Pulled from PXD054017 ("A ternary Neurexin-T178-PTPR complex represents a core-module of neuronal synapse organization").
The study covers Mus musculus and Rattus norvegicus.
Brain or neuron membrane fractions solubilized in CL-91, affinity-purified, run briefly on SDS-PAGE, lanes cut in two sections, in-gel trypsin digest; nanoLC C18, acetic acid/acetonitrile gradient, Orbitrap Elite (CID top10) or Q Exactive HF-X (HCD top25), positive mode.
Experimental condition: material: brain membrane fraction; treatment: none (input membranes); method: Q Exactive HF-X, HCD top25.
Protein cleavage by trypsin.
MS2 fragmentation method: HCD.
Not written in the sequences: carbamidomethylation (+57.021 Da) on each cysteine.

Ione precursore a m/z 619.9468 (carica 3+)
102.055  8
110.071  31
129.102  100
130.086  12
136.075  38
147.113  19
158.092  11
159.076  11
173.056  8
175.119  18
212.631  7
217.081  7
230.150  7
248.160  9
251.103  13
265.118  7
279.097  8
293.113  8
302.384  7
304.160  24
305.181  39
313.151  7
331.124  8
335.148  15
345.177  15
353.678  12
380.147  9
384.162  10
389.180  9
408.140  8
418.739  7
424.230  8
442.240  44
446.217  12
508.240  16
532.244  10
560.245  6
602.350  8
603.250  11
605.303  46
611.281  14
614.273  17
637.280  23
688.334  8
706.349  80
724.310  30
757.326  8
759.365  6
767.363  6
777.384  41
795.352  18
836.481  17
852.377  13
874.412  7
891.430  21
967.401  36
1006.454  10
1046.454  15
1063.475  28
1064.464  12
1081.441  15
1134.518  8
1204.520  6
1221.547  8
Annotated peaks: 147.113 is y1 +K | 248.160 is y2 +T | 305.181 is y3 +G | 442.240 is y4 +H | 605.303 is y5 +Y | 706.349 is y6 +T | 353.678 is y6++ | 777.384 is y7 +A | 891.430 is y8 +N | 446.217 is y8++ | 1006.454 is y9 +D | 1063.475 is y10 +G | 532.244 is y10++ | 1134.518 is y11 +A | 1221.547 is y12 +S | 611.281 is y12++ | 757.326 is y14++ +YE | 230.150 is b2 +KT | 345.177 is b3 +D | 508.240 is b4 +Y | 637.280 is b5 +E | 724.310 is b6 +S | 795.352 is b7 +A | 852.377 is b8 +G | 967.401 is b9 +D | 1081.441 is b10 +N | 129.102 is y1-H2O | 130.086 is y1-NH3 | 424.230 is y4-H2O | 688.334 is y6-H2O | 759.365 is y7-H2O | 874.412 is y8-NH3 | 1046.454 is y10-NH3 | 1204.520 is y12-NH3 | 389.180 is b7-H2O++ | 767.363 is a7 | 614.273 is prec-NH3+++ | 159.076 is SA internal | 173.056 is GD internal | 217.081 is TD internal | 251.103 is DY-CO internal | 265.118 is TY internal | 279.097 is DY internal | 293.113 is YE internal | 331.124 is SAGD internal | 380.147 is TDY internal | 408.140 is DYE internal | 102.055 is immonium E | 110.071 is immonium H | 136.075 is immonium Y | 1064.464 is y10 13C
Putative peptide: KTDYESAGDNATYHGTK, 0.99
PTMs: none; Chemical formula: C78H116N22O31; Monoisotopic mass: 1856.8177 Da; Precursor error: +0.5 ppm; Intensity explained: 87%; From protein: Catenin delta-2 (Ctnnd2, Q3USD8); Protein positions: 492-508; Species: Mus musculus